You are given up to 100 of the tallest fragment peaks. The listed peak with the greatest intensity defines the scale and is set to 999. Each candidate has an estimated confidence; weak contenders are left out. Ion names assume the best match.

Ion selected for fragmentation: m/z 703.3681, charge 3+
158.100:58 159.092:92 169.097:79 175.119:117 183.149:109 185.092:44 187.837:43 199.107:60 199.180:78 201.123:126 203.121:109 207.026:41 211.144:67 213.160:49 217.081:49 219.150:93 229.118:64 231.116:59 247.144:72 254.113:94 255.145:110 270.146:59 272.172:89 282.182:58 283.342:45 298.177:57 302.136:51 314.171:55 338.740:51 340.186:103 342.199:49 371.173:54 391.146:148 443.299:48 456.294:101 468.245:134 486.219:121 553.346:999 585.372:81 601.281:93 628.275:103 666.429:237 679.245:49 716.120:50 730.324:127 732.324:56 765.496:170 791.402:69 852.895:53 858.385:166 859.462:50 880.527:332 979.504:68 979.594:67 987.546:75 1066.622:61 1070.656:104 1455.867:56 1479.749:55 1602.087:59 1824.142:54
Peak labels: y_1 = 175.119, y_2 = 272.172, y_4 = 456.294, y_5 = 553.346, y_6 = 666.429, y_7 = 765.496, y_8 = 880.527, y_9 = 979.594, y_10 = 1066.622, b_2 = 231.116, b_3 = 391.146, b_5 = 601.281, b_6 = 730.324, b_7 = 858.385, y_2-NH3 = 255.145, a_2 = 203.121, int. PA = 169.097, int. PL-CO = 183.149, int. PS = 185.092, int. PL = 211.144, int. VL = 213.160, int. LPA = 282.182, int. SVD = 302.136, int. VDV = 314.171, int. PLE = 340.186, int. C[Carbamidomethyl]PL = 371.173, int. PLEQ = 468.245, int. PSSVD = 486.219
Likeliest peptide: MVC[Carbamidomethyl]PLEQPSSVDVLPALPR
Probability: 99%
PTMs: carbamidomethylation on C3; Molecular formula: C92H154N24O28S2; Calculated mass: 2107.0806 Da; Mass error: +0.9 ppm; Backbone bonds with an ion: 14 of 18; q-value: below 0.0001; Neutral mass: 2107.082 Da; Order not fixed by the main ion series: M1-V2, P4-L5, P8-S9, A16-L17

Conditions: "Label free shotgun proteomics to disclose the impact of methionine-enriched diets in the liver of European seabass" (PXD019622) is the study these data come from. The sample under study is from Dicentrarchus labrax. Sample details: material: liver; time: 85 days of feeding. The proteins underwent trypsin digestion. The instrument used was Q Exactive.